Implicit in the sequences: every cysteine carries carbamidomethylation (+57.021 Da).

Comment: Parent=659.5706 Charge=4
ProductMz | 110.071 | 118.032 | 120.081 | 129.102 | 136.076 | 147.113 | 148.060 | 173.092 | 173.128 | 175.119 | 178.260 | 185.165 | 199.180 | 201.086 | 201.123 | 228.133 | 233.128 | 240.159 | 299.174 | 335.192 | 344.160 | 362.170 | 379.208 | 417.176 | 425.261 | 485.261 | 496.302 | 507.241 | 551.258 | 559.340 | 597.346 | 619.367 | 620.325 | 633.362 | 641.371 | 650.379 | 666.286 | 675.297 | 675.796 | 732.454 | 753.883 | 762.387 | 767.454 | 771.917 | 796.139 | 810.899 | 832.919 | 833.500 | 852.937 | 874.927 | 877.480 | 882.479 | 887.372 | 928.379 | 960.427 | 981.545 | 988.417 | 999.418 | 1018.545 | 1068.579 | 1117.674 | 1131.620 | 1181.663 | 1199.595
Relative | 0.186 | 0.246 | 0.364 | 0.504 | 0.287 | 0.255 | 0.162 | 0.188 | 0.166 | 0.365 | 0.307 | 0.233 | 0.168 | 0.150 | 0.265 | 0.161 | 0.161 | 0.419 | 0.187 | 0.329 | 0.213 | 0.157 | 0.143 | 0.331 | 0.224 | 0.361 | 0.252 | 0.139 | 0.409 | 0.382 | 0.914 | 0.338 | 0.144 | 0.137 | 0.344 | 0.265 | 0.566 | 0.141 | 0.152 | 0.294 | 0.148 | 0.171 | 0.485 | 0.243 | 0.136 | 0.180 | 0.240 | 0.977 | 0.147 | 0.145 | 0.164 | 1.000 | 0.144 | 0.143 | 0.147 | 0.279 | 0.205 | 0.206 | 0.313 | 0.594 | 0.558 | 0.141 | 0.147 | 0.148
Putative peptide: AEKPQYIHIQNNSLADFDGN[Deamidated]GFR
Confidence: very likely, 85%
PTMs: deamidation on N20
Formula: C116H171N33O38
Monoisotopic mass: 2634.2463 Da
Precursor error: +2.7 ppm
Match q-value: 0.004
From protein: Activator of SKN7 protein 10 (ASK10, P48361)
Residues: 781-803
Measured neutral mass: 2634.253 Da
Fragment matches:
- 666.286: y6
- 551.258: y5
- 175.119: y1
- 120.081: F immonium
- 136.076: Y immonium
- 999.418: y9
- 173.092: a2
- 110.071: H immonium
- 762.387: b13++
- 201.086: b2
- 379.208: y3
- 928.379: y8

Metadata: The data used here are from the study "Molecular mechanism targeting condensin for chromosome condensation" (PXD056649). The sample was obtained from Saccharomyces cerevisiae. Purified proteins crosslinked with BS3 (or EDC/NHS), resolved by SDS-PAGE, bands reduced, alkylated, digested with GluC plus trypsin or trypsin only; EASY-Spray 50 cm C18 nanoLC, Orbitrap Fusion Lumos, high/high MS and MS2 in Orbitrap. The proteins were cleaved with trypsin. Instrument used: Orbitrap Fusion Lumos.